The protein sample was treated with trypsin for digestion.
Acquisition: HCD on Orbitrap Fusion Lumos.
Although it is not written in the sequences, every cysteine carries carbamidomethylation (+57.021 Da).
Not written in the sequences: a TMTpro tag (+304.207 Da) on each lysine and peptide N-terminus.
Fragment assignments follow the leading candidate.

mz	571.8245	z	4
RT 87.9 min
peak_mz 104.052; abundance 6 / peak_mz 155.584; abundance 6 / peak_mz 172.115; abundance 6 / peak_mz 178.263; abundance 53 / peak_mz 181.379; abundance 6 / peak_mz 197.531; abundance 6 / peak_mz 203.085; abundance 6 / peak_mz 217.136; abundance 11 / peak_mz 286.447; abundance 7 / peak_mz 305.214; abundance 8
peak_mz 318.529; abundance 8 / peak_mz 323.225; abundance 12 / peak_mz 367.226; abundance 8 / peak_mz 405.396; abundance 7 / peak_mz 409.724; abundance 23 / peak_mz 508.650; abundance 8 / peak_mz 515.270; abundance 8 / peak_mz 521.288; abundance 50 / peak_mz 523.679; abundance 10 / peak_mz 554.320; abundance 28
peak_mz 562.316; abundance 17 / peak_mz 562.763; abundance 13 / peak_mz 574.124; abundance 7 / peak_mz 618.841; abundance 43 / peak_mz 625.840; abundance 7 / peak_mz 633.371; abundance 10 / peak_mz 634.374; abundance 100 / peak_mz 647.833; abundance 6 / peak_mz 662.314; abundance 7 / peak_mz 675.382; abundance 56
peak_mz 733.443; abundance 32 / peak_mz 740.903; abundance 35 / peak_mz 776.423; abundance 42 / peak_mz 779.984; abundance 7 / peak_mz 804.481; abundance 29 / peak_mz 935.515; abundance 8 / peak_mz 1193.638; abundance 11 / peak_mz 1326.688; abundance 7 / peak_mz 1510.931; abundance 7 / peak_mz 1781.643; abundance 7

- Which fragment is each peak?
  634.374 (b3), 675.382 (y8++), 521.288 (b2), 618.841 (y7++), 776.423 (y10++), 740.903 (y9++), 733.443 (b4), 804.481 (b5), 554.320 (y6++), 305.214 (whole tag), 935.515 (b6), 104.052 (imm. M), 203.085 (internal AM)

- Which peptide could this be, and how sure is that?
  SELVAMLEEEELRK
Estimated probability: 0.99

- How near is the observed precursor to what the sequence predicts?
  Against the calculated m/z of 571.8233, the error is +2.1 ppm.